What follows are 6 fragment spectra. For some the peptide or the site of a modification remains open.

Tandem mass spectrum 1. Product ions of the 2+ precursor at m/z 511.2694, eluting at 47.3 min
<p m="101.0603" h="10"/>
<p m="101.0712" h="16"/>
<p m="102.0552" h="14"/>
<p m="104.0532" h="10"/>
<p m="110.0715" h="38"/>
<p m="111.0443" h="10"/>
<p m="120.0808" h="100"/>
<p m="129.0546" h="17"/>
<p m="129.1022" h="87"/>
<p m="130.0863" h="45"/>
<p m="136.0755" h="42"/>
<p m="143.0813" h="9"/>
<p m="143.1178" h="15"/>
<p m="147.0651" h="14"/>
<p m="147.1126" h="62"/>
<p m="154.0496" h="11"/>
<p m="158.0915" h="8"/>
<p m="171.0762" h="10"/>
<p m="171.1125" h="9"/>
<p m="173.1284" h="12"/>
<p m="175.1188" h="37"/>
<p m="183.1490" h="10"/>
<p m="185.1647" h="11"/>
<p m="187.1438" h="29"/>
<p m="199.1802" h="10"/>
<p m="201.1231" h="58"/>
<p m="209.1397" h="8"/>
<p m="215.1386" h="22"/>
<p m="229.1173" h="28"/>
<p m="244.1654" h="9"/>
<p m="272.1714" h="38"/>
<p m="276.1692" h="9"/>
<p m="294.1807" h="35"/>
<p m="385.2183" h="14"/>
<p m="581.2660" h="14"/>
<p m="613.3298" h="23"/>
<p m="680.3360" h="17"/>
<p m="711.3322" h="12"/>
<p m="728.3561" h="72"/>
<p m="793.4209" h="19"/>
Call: DLRVEDFK (98%)
Calculated monoisotopic mass: 1020.5240 Da; From protein: Presequence protease, mitochondrial (CG3107, Q9V9E3); Measured neutral mass: 1020.524 Da; Specificity: one end was not made by the enzyme
Peak assignments:
<p m="101.0603" h="10"/> <unassigned>
<p m="101.0712" h="16"/> <unassigned>
<p m="102.0552" h="14"/> <E immonium>
<p m="104.0532" h="10"/> <unassigned>
<p m="110.0715" h="38"/> <unassigned>
<p m="111.0443" h="10"/> <unassigned>
<p m="120.0808" h="100"/> <F immonium>
<p m="129.0546" h="17"/> <unassigned>
<p m="129.1022" h="87"/> <y1-18>
<p m="130.0863" h="45"/> <y1-17>
<p m="136.0755" h="42"/> <unassigned>
<p m="143.0813" h="9"/> <unassigned>
<p m="143.1178" h="15"/> <unassigned>
<p m="147.0651" h="14"/> <unassigned>
<p m="147.1126" h="62"/> <y1>
<p m="154.0496" h="11"/> <unassigned>
<p m="158.0915" h="8"/> <unassigned>
<p m="171.0762" h="10"/> <unassigned>
<p m="171.1125" h="9"/> <unassigned>
<p m="173.1284" h="12"/> <unassigned>
<p m="175.1188" h="37"/> <unassigned>
<p m="183.1490" h="10"/> <unassigned>
<p m="185.1647" h="11"/> <unassigned>
<p m="187.1438" h="29"/> <unassigned>
<p m="199.1802" h="10"/> <unassigned>
<p m="201.1231" h="58"/> <a2>
<p m="209.1397" h="8"/> <unassigned>
<p m="215.1386" h="22"/> <unassigned>
<p m="229.1173" h="28"/> <b2>
<p m="244.1654" h="9"/> <unassigned>
<p m="272.1714" h="38"/> <unassigned>
<p m="276.1692" h="9"/> <y2-18>
<p m="294.1807" h="35"/> <y2>
<p m="385.2183" h="14"/> <b3>
<p m="581.2660" h="14"/> <unassigned>
<p m="613.3298" h="23"/> <b5>
<p m="680.3360" h="17"/> <unassigned>
<p m="711.3322" h="12"/> <b6-17>
<p m="728.3561" h="72"/> <b6>
<p m="793.4209" h="19"/> <y6>

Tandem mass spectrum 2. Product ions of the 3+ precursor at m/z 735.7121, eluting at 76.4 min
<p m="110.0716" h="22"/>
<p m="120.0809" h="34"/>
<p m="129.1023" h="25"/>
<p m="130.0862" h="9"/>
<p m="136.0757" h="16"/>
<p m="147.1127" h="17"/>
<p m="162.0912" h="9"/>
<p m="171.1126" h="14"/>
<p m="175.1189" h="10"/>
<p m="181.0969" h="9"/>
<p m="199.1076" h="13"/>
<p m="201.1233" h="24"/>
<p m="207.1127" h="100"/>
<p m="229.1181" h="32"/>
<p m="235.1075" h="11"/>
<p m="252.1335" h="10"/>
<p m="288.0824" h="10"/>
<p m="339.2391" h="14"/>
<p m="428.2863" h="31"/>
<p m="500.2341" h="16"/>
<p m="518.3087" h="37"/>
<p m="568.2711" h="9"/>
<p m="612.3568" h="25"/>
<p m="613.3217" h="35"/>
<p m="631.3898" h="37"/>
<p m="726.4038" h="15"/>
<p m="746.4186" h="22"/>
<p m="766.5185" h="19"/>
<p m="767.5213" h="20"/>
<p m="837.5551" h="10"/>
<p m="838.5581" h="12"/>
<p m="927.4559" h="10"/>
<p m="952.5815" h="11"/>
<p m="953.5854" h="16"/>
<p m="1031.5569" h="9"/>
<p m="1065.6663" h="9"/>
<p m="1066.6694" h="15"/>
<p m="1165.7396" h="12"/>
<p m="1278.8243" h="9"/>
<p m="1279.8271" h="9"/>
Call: IDEPLHSPGLN[+0.9840]GDLDLPVFR (75%)
Measured neutral mass: 2204.114 Da
Peak assignments:
<p m="110.0716" h="22"/> <H immonium>
<p m="120.0809" h="34"/> <F immonium>
<p m="129.1023" h="25"/> <unassigned>
<p m="130.0862" h="9"/> <unassigned>
<p m="136.0757" h="16"/> <unassigned>
<p m="147.1127" h="17"/> <unassigned>
<p m="162.0912" h="9"/> <unassigned>
<p m="171.1126" h="14"/> <unassigned>
<p m="175.1189" h="10"/> <y1>
<p m="181.0969" h="9"/> <unassigned>
<p m="199.1076" h="13"/> <unassigned>
<p m="201.1233" h="24"/> <a2>
<p m="207.1127" h="100"/> <unassigned>
<p m="229.1181" h="32"/> <b2>
<p m="235.1075" h="11"/> <unassigned>
<p m="252.1335" h="10"/> <unassigned>
<p m="288.0824" h="10"/> <internal N[+0.9840]GD>
<p m="339.2391" h="14"/> <unassigned>
<p m="428.2863" h="31"/> <unassigned>
<p m="500.2341" h="16"/> <unassigned>
<p m="518.3087" h="37"/> <y4>
<p m="568.2711" h="9"/> <unassigned>
<p m="612.3568" h="25"/> <unassigned>
<p m="613.3217" h="35"/> <unassigned>
<p m="631.3898" h="37"/> <y5>
<p m="726.4038" h="15"/> <unassigned>
<p m="746.4186" h="22"/> <y6>
<p m="766.5185" h="19"/> <unassigned>
<p m="767.5213" h="20"/> <unassigned>
<p m="837.5551" h="10"/> <unassigned>
<p m="838.5581" h="12"/> <unassigned>
<p m="927.4559" h="10"/> <unassigned>
<p m="952.5815" h="11"/> <unassigned>
<p m="953.5854" h="16"/> <unassigned>
<p m="1031.5569" h="9"/> <y9>
<p m="1065.6663" h="9"/> <unassigned>
<p m="1066.6694" h="15"/> <unassigned>
<p m="1165.7396" h="12"/> <unassigned>
<p m="1278.8243" h="9"/> <unassigned>
<p m="1279.8271" h="9"/> <unassigned>

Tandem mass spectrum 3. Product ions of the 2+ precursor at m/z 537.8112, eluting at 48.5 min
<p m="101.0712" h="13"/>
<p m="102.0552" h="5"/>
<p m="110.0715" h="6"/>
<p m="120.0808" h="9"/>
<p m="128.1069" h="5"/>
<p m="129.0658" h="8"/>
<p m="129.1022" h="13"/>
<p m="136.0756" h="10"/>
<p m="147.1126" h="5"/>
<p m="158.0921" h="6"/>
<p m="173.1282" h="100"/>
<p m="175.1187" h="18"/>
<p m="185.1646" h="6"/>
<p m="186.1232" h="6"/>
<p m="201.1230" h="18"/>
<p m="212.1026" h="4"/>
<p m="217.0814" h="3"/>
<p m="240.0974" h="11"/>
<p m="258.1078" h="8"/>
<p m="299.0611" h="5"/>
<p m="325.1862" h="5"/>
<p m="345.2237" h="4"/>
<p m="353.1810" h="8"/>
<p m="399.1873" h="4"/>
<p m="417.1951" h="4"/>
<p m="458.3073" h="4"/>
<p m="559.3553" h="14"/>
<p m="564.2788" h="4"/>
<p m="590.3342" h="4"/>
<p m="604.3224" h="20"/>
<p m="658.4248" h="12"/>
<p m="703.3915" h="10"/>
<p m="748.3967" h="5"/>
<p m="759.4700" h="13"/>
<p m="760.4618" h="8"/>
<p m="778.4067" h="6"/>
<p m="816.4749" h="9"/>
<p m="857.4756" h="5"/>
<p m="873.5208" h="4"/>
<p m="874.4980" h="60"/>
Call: TVN[+0.9840]TVTILGR (98%)
Calculated monoisotopic mass: 1073.6081 Da; From protein: Single-stranded DNA-binding protein, mitochondrial (mtSSB, P54622); Measured neutral mass: 1073.608 Da
Peak assignments:
<p m="101.0712" h="13"/> <unassigned>
<p m="102.0552" h="5"/> <unassigned>
<p m="110.0715" h="6"/> <unassigned>
<p m="120.0808" h="9"/> <unassigned>
<p m="128.1069" h="5"/> <unassigned>
<p m="129.0658" h="8"/> <unassigned>
<p m="129.1022" h="13"/> <unassigned>
<p m="136.0756" h="10"/> <unassigned>
<p m="147.1126" h="5"/> <unassigned>
<p m="158.0921" h="6"/> <y1-17>
<p m="173.1282" h="100"/> <a2>
<p m="175.1187" h="18"/> <y1>
<p m="185.1646" h="6"/> <unassigned>
<p m="186.1232" h="6"/> <unassigned>
<p m="201.1230" h="18"/> <b2>
<p m="212.1026" h="4"/> <unassigned>
<p m="217.0814" h="3"/> <internal N[+0.9840]T>
<p m="240.0974" h="11"/> <unassigned>
<p m="258.1078" h="8"/> <unassigned>
<p m="299.0611" h="5"/> <unassigned>
<p m="325.1862" h="5"/> <unassigned>
<p m="345.2237" h="4"/> <y3>
<p m="353.1810" h="8"/> <unassigned>
<p m="399.1873" h="4"/> <b4-18>
<p m="417.1951" h="4"/> <b4>
<p m="458.3073" h="4"/> <y4>
<p m="559.3553" h="14"/> <y5>
<p m="564.2788" h="4"/> <unassigned>
<p m="590.3342" h="4"/> <unassigned>
<p m="604.3224" h="20"/> <unassigned>
<p m="658.4248" h="12"/> <y6>
<p m="703.3915" h="10"/> <unassigned>
<p m="748.3967" h="5"/> <unassigned>
<p m="759.4700" h="13"/> <y7>
<p m="760.4618" h="8"/> <unassigned>
<p m="778.4067" h="6"/> <unassigned>
<p m="816.4749" h="9"/> <unassigned>
<p m="857.4756" h="5"/> <y8-17>
<p m="873.5208" h="4"/> <unassigned>
<p m="874.4980" h="60"/> <y8>

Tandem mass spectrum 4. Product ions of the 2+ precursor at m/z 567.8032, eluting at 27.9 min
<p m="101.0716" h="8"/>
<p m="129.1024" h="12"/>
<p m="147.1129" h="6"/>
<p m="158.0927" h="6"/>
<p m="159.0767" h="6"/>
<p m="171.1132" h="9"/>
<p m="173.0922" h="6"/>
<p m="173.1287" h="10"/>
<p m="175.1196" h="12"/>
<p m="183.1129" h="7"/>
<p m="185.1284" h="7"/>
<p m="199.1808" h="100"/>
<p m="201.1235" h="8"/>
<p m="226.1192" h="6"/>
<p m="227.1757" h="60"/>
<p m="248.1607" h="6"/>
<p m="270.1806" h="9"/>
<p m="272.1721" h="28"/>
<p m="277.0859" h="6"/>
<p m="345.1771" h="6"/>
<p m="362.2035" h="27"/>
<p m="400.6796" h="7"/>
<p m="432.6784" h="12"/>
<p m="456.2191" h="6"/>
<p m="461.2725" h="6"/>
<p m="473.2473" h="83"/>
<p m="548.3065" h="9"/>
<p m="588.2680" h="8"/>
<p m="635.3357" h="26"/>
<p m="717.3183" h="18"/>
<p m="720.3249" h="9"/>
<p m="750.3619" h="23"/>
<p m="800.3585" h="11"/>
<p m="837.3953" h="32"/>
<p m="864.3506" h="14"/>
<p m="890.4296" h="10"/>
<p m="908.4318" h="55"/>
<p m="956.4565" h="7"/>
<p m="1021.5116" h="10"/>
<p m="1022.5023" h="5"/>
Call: ILASN[+0.9840]SSVNTK (99%)
Calculated monoisotopic mass: 1133.5928 Da; Measured neutral mass: 1133.592 Da
Peak assignments:
<p m="101.0716" h="8"/> <unassigned>
<p m="129.1024" h="12"/> <y1-18>
<p m="147.1129" h="6"/> <y1>
<p m="158.0927" h="6"/> <unassigned>
<p m="159.0767" h="6"/> <internal AS>
<p m="171.1132" h="9"/> <unassigned>
<p m="173.0922" h="6"/> <unassigned>
<p m="173.1287" h="10"/> <unassigned>
<p m="175.1196" h="12"/> <unassigned>
<p m="183.1129" h="7"/> <unassigned>
<p m="185.1284" h="7"/> <internal LA>
<p m="199.1808" h="100"/> <a2>
<p m="201.1235" h="8"/> <unassigned>
<p m="226.1192" h="6"/> <unassigned>
<p m="227.1757" h="60"/> <b2>
<p m="248.1607" h="6"/> <y2>
<p m="270.1806" h="9"/> <unassigned>
<p m="272.1721" h="28"/> <unassigned>
<p m="277.0859" h="6"/> <unassigned>
<p m="345.1771" h="6"/> <y3-17>
<p m="362.2035" h="27"/> <y3>
<p m="400.6796" h="7"/> <unassigned>
<p m="432.6784" h="12"/> <unassigned>
<p m="456.2191" h="6"/> <unassigned>
<p m="461.2725" h="6"/> <y4>
<p m="473.2473" h="83"/> <unassigned>
<p m="548.3065" h="9"/> <y5>
<p m="588.2680" h="8"/> <unassigned>
<p m="635.3357" h="26"/> <y6>
<p m="717.3183" h="18"/> <unassigned>
<p m="720.3249" h="9"/> <unassigned>
<p m="750.3619" h="23"/> <y7>
<p m="800.3585" h="11"/> <unassigned>
<p m="837.3953" h="32"/> <y8>
<p m="864.3506" h="14"/> <unassigned>
<p m="890.4296" h="10"/> <y9-18>
<p m="908.4318" h="55"/> <y9>
<p m="956.4565" h="7"/> <unassigned>
<p m="1021.5116" h="10"/> <y10>
<p m="1022.5023" h="5"/> <unassigned>

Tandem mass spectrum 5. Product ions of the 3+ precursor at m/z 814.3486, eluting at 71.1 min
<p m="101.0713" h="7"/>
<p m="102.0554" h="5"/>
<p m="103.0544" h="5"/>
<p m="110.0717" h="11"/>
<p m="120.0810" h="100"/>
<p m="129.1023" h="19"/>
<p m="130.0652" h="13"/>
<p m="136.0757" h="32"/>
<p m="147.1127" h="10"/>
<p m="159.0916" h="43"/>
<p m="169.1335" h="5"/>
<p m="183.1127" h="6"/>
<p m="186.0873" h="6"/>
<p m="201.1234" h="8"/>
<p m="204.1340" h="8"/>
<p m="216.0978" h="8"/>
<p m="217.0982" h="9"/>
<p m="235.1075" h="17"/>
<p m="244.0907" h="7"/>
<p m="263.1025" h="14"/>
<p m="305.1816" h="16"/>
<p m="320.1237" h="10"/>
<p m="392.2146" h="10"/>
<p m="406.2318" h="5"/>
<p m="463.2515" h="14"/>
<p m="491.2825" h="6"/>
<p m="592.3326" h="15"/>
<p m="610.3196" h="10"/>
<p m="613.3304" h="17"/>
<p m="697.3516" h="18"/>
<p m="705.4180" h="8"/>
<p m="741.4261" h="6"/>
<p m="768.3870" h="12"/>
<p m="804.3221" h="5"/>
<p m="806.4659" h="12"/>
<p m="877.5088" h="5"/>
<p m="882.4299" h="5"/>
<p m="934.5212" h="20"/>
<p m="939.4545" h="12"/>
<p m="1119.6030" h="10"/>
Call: FDGFEAHN[+0.9840]FSSDFGNASFGTTGK (85%)
Calculated monoisotopic mass: 2440.0244 Da; From protein: Epidermal growth factor receptor pathway substrate clone 15, isoform A (Eps-15, Q9W111); Measured neutral mass: 2440.024 Da
Peak assignments:
<p m="101.0713" h="7"/> <unassigned>
<p m="102.0554" h="5"/> <E immonium>
<p m="103.0544" h="5"/> <unassigned>
<p m="110.0717" h="11"/> <H immonium>
<p m="120.0810" h="100"/> <F immonium>
<p m="129.1023" h="19"/> <y1-18>
<p m="130.0652" h="13"/> <unassigned>
<p m="136.0757" h="32"/> <unassigned>
<p m="147.1127" h="10"/> <y1>
<p m="159.0916" h="43"/> <unassigned>
<p m="169.1335" h="5"/> <unassigned>
<p m="183.1127" h="6"/> <unassigned>
<p m="186.0873" h="6"/> <internal NA>
<p m="201.1234" h="8"/> <unassigned>
<p m="204.1340" h="8"/> <y2>
<p m="216.0978" h="8"/> <unassigned>
<p m="217.0982" h="9"/> <unassigned>
<p m="235.1075" h="17"/> <a2>
<p m="244.0907" h="7"/> <unassigned>
<p m="263.1025" h="14"/> <b2>
<p m="305.1816" h="16"/> <y3>
<p m="320.1237" h="10"/> <b3>
<p m="392.2146" h="10"/> <unassigned>
<p m="406.2318" h="5"/> <y4>
<p m="463.2515" h="14"/> <y5>
<p m="491.2825" h="6"/> <unassigned>
<p m="592.3326" h="15"/> <unassigned>
<p m="610.3196" h="10"/> <y6>
<p m="613.3304" h="17"/> <unassigned>
<p m="697.3516" h="18"/> <y7>
<p m="705.4180" h="8"/> <unassigned>
<p m="741.4261" h="6"/> <unassigned>
<p m="768.3870" h="12"/> <y8>
<p m="804.3221" h="5"/> <unassigned>
<p m="806.4659" h="12"/> <unassigned>
<p m="877.5088" h="5"/> <unassigned>
<p m="882.4299" h="5"/> <y9>
<p m="934.5212" h="20"/> <unassigned>
<p m="939.4545" h="12"/> <y10>
<p m="1119.6030" h="10"/> <unassigned>

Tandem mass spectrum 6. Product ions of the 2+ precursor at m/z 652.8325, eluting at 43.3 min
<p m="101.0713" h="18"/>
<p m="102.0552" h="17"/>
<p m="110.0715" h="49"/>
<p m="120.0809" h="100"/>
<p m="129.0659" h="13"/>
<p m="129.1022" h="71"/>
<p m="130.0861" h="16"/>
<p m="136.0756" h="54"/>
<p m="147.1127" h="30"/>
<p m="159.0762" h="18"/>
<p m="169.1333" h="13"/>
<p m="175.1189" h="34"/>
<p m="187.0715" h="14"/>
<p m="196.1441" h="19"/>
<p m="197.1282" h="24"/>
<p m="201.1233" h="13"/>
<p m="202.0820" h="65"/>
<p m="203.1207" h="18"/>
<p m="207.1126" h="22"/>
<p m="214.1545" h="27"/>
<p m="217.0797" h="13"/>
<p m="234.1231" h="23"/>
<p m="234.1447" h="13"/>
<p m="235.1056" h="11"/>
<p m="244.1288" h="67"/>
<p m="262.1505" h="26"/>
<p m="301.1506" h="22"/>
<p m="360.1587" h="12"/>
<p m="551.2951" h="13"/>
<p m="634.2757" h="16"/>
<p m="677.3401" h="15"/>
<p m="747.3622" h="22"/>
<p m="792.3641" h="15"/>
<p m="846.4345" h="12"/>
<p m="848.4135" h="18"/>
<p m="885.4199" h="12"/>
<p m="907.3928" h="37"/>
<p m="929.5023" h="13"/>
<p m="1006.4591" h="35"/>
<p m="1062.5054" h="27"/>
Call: QITDVIQEDSR selected as M+1 (99%)
Calculated monoisotopic mass: 1302.6416 Da; From protein: Rho GTPase-activating protein 190 (RhoGAPp190, Q9VX32); Measured neutral mass: 1303.650 Da (M+1 peak)
Peak assignments:
<p m="101.0713" h="18"/> <a1>
<p m="102.0552" h="17"/> <E immonium>
<p m="110.0715" h="49"/> <unassigned>
<p m="120.0809" h="100"/> <unassigned>
<p m="129.0659" h="13"/> <unassigned>
<p m="129.1022" h="71"/> <unassigned>
<p m="130.0861" h="16"/> <unassigned>
<p m="136.0756" h="54"/> <unassigned>
<p m="147.1127" h="30"/> <unassigned>
<p m="159.0762" h="18"/> <unassigned>
<p m="169.1333" h="13"/> <unassigned>
<p m="175.1189" h="34"/> <y1>
<p m="187.0715" h="14"/> <unassigned>
<p m="196.1441" h="19"/> <unassigned>
<p m="197.1282" h="24"/> <unassigned>
<p m="201.1233" h="13"/> <unassigned>
<p m="202.0820" h="65"/> <unassigned>
<p m="203.1207" h="18"/> <unassigned>
<p m="207.1126" h="22"/> <unassigned>
<p m="214.1545" h="27"/> <a2>
<p m="217.0797" h="13"/> <unassigned>
<p m="234.1231" h="23"/> <unassigned>
<p m="234.1447" h="13"/> <unassigned>
<p m="235.1056" h="11"/> <unassigned>
<p m="244.1288" h="67"/> <unassigned>
<p m="262.1505" h="26"/> <y2>
<p m="301.1506" h="22"/> <unassigned>
<p m="360.1587" h="12"/> <unassigned>
<p m="551.2951" h="13"/> <unassigned>
<p m="634.2757" h="16"/> <y5>
<p m="677.3401" h="15"/> <unassigned>
<p m="747.3622" h="22"/> <y6>
<p m="792.3641" h="15"/> <unassigned>
<p m="846.4345" h="12"/> <y7>
<p m="848.4135" h="18"/> <unassigned>
<p m="885.4199" h="12"/> <unassigned>
<p m="907.3928" h="37"/> <unassigned>
<p m="929.5023" h="13"/> <unassigned>
<p m="1006.4591" h="35"/> <unassigned>
<p m="1062.5054" h="27"/> <y9>

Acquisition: The analysed material came from Drosophila melanogaster. Proteins were subjected to digestion with trypsin. MS2 spectra: HCD, acquired on Q Exactive.